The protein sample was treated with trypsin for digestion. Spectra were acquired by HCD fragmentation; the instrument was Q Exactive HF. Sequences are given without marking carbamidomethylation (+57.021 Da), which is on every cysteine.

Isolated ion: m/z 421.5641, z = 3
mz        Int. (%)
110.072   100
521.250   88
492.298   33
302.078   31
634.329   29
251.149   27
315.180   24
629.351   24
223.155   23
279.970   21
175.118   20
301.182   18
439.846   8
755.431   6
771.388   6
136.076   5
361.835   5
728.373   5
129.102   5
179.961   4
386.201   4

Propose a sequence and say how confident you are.
1. HLLQHIVSCR	0.99

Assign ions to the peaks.
| m/z | ion |
|---|---|
| 110.072 | immonium H |
| 175.118 | y1 |
| 223.155 | a2 |
| 251.149 | b2 |
| 315.180 | b5++ |
| 386.201 | y6++ |
| 492.298 | b4 |
| 521.250 | y4 |
| 629.351 | b5 |
| 634.329 | y5 |
| 771.388 | y6 |

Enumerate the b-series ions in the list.
b2, b4 and b5.

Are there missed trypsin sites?
None present.

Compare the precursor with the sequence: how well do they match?
Compared with the calculated m/z (421.5644), the error amounts to -0.7 ppm.